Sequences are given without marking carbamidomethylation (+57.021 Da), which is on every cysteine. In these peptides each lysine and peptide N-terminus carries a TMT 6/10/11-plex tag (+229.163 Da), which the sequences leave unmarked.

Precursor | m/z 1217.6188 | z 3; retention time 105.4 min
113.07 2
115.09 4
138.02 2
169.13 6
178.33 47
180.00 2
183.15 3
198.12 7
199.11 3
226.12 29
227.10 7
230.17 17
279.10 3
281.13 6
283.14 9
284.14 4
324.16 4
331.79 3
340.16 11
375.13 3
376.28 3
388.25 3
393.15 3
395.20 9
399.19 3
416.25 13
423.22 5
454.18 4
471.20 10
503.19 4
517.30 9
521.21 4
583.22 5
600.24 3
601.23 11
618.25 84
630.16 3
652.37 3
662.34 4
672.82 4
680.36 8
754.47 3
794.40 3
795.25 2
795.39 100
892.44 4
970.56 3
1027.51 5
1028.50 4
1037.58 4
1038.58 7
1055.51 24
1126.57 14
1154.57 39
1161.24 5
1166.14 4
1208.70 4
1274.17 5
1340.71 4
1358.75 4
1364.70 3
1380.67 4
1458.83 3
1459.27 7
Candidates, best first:
#1 WTYDPYVPEPVPWLKSEISSTVPQGGME - 90%
Modifications: only the fixed ones; Calculated mass: 3649.8420 Da; Mass error: -2.0 ppm; Cleavages seen: 12 of 27; Organism: Homo sapiens; Precursor neutral mass: 3649.835 Da; Order not shown by the fragments: P8-E9, P10-V22, M27-E28
Marked peaks:
279.10	y2
393.15	y4
521.21	y5
618.25	y6
416.25	b1
517.30	b2
680.36	b3
795.39	b4
892.44	b5
1055.51	b6
1154.57	b7
1380.67	b9
375.13	y4-H2O
503.19	y5-H2O
600.24	y6-H2O
601.23	y6-NH3
662.34	b3-H2O
1459.27	b21-NH3++
388.25	a1
652.37	a3
1027.51	a6
1126.57	a7
198.12	int(PQ-CO)
226.12	int(PQ)
227.10	int(PE)
283.14	int(PQG)
324.16	int(PEP)
340.16	int(PQGG)
423.22	int(VPEP)
471.20	int(PQGGM)
970.56	int(PWLKSE)
230.17	intact tag

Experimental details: The analysed material came from Homo sapiens. Recorded for this sample: material: cultured cells. Enzyme: trypsin. The peptide ions were fragmented by HCD; the mass spectrometer was Orbitrap Fusion Lumos.